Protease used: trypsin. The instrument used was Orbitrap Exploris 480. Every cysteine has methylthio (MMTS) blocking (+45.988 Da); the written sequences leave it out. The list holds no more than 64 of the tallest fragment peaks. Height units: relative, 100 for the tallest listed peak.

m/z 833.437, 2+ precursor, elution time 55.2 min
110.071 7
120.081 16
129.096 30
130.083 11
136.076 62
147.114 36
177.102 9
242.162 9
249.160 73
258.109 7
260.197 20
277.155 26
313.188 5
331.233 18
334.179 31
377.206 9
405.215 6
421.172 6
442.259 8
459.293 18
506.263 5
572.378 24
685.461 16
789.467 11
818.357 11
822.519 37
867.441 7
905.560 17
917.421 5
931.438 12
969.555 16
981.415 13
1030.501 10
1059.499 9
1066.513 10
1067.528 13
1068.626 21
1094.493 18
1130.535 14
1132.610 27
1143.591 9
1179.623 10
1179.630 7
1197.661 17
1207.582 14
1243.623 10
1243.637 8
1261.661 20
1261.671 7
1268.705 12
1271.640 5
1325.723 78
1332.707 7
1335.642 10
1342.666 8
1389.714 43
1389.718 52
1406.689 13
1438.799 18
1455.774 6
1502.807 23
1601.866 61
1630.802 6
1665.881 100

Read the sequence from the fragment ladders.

The precursor ion at m/z 833.437 carries charge 2+, so its neutral mass is 1664.859 Da.

y ladder as read from the C-terminus, with water plus a proton (19.018) as the base:
y1 147.114: +128.096 = K
y2 260.197: +113.083 = L/I
y3 331.233: +71.036 = A
y4 459.293: +128.060 = Q
y5 572.378: +113.085 = L/I
y6 685.461: +113.083 = L/I
y7 822.519: +137.058 = H
y8 969.555: +147.036 = M(+15.99)
y9 1132.610: +163.055 = Y
y10 1261.661: +129.051 = E
y11 1332.707: +71.046 = A
y12 1389.718: +57.011 = G
y13 1502.807: +113.089 = L/I
Last y -> MH+ (whole peptide): 163.06 = Y

b series, read from the N-terminus, beginning at a proton (1.007):
b2 277.155: +276.148 = possibly L/I + Y
b3 334.179: +57.024 = G
b4 405.215: +71.036 = A
b 981.415: +576.200 = a gap that this step does not resolve
b 1094.493: +113.078 = L/I
b 1207.582: +113.089 = L/I
b 1335.642: +128.060 = Q
b 1406.689: +71.047 = A
End of the b ladder to MH+ - H2O: 241.17 = possibly K + L/I

The matching peptide is YLGAEYM(ox)HIIQALK; 1664.860 Da is its calculated mass. The mass differences alone cannot distinguish L from I.

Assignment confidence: near certain, 99%
Labelled peaks:
ion	m/z
y12-CH4SO	1325.723
a2	249.160
imm Y	136.076
y12	1389.718
y7	822.519
y1	147.114
b3	334.179
y9	1132.610
b2	277.155
y5	572.378
y13	1502.807
y9-CH4SO	1068.626
y2	260.197
y10	1261.661
b9	1094.493
y4	459.293
y13-CH4SO	1438.799
y3	331.233
y8-CH4SO	905.560
y10-CH4SO	1197.661
y6	685.461
y8	969.555
b10	1207.582
b12	1406.689
b8	981.415
y11-CH4SO	1268.705
b9-CH4SO	1030.501
b11	1335.642
b10-CH4SO	1143.591
y11	1332.707
internal-GAE	258.109
imm H	110.071
b4	405.215
b13-CH4SO	1455.774
internal-GAEY	421.172
b8-CH4SO	917.421
internal-IQA	313.188
b11-CH4SO	1271.640